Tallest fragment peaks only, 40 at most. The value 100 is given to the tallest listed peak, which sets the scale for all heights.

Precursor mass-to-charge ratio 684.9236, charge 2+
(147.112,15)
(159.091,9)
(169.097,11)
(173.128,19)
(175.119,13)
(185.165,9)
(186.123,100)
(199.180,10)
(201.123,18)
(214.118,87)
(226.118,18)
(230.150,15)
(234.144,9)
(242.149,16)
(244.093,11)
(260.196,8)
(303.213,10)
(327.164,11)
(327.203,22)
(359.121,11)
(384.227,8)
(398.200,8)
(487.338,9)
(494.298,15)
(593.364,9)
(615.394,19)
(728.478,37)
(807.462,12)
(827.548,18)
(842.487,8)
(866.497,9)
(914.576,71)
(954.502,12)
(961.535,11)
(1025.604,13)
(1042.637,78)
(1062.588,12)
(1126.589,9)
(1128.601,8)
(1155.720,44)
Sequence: NVIQSVLQAIRK [0.99]
Molecular formula: C60H109N19O17; Intensity explained: 65%; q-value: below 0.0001; Protein match: Cytoplasmic FMR1-interacting protein 1 (CYFIP1, Q7L576); Location: 505-516; Protein's organism: Homo sapiens; Neutral mass: 1367.833 Da
Identified fragments: 147.112 [y1] | 186.123 [a2] | 214.118 [b2] | 242.149 [internal IQ] | 303.213 [y2] | 327.203 [b3] | 487.338 [y4] | 615.394 [y5] | 728.478 [y6] | 827.548 [y7] | 914.576 [y8] | 1025.604 [y9-NH3] | 1042.637 [y9] | 1155.720 [y10]

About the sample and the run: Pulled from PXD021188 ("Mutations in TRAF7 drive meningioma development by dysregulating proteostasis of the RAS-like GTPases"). The sample analysed here came from Homo sapiens. Recorded for this sample: material: primary meningeal cells; extract: tryptic digest, total proteome. The sample was digested using trypsin. Measured on Q Exactive HF.